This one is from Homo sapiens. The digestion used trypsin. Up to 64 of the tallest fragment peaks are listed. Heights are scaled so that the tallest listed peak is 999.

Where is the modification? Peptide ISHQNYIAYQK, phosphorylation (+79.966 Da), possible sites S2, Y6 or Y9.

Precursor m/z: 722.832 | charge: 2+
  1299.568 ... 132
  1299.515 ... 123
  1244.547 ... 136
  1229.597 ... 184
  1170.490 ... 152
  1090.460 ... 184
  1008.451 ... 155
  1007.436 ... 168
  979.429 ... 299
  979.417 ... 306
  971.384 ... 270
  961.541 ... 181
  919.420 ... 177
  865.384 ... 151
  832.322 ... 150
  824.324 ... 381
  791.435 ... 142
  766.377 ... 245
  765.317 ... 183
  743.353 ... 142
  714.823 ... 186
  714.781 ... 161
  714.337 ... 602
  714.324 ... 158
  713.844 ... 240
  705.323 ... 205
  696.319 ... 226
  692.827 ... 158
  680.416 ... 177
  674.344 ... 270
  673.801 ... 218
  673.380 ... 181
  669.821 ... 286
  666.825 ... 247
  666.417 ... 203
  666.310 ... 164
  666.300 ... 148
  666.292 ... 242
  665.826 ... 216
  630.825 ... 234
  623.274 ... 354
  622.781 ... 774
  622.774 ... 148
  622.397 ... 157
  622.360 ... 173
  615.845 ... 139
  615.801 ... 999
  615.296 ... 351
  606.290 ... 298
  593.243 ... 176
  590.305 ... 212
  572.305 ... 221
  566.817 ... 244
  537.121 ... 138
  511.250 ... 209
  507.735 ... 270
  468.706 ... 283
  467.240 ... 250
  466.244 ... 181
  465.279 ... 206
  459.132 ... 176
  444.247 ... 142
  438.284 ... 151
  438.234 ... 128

ISHQNY[+79.9663]IAYQK, with Y6 as the site. Modification at Y6 explains b7++ at 468.706, y5 at 622.360 and b8 at 1007.436; modification at Y9 does not. Y6, not S2, is consistent with b4 at 466.244, y6 at 865.384 and y7 at 979.429.

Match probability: 0.90
Ions assigned: 438.234 y3; 622.360 y5; 865.384 y6; 979.429 y7; 1244.547 y9; 622.774 y9++; 666.292 y10++; 466.244 b4; 468.706 b7++; 1007.436 b8; 1170.490 b9; 1090.460 y8-NH3; 714.324 p-NH3++; 714.823 p-NH3++ isotope